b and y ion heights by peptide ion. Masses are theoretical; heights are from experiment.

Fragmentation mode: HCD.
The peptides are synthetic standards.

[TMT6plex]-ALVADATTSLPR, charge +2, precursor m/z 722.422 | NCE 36
175.119	15	y1
272.172	32	y2
301.207	80	b1
385.256	9	y3
414.291	71	b2
472.288	7	y4
513.360	46	b3
573.336	6	y5
584.397	19	b4
674.383	7	y6
699.424	77	b5
745.420	100	y7
770.461	22	b6
860.447	15	y8
871.509	11	b7
931.484	32	y9
972.556	3	b8
1030.553	27	y10
1059.588	10	b9
1143.637	20	y11
1172.672	3	b10
1269.725	3	b11

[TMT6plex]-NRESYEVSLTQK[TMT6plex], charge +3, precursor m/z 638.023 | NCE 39
250.661	5	b2²⁺
252.671	1	y2²⁺
303.195	4	y3²⁺
315.182	5	b3²⁺
344.213	4	b1
358.698	7	b4²⁺
376.276	60	y1
440.230	7	b5²⁺
500.314	2	b2
504.334	45	y2
504.751	100	b6²⁺
554.285	29	b7²⁺
597.801	57	b8²⁺
605.382	73	y3
629.357	6	b3
654.343	14	b9²⁺
704.867	7	b10²⁺
716.389	2	b4
718.466	16	y4
768.896	2	b11²⁺
805.498	28	y5
904.567	7	y6
1008.495	18	b6
1033.609	1	y7
1107.563	4	b7
1194.595	7	b8
1307.679	2	b9

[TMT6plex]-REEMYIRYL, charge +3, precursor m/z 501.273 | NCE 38
132.102	70	y1
193.639	38	b1²⁺
258.161	27	b2²⁺
295.165	24	y2
322.682	92	b3²⁺
388.202	41	b4²⁺
451.266	62	y3
469.734	100	b5²⁺
526.276	62	b6²⁺
564.350	84	y4
727.414	89	y5
858.454	41	y6
938.460	19	b5
987.497	19	y7
1116.539	11	y8

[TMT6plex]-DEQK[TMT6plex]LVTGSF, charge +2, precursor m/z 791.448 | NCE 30
166.086	3	y1
253.118	5	y2
345.197	20	b1
411.187	4	y4
474.240	11	b2
510.256	1	y5
536.824	51	b5²⁺
586.358	100	b6²⁺
602.298	6	b3
636.882	52	b7²⁺
665.393	32	b8²⁺
708.909	47	b9²⁺
959.556	4	b4
980.598	4	y7
1072.640	4	b5
1108.656	5	y8
1171.709	6	b6
1237.699	6	y9

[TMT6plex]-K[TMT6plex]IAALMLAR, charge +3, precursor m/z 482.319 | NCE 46
175.119	67	y1
246.156	9	y2
294.218	22	b1²⁺
350.760	14	b2²⁺
359.240	10	y3
386.278	72	b3²⁺
421.797	100	b4²⁺
478.339	39	b5²⁺
490.281	12	y4
543.859	8	b6²⁺
587.428	10	b1
603.365	7	y5
674.402	14	y6
745.439	19	y7
771.549	13	b3
842.586	19	b4
858.523	17	y8
955.670	11	b5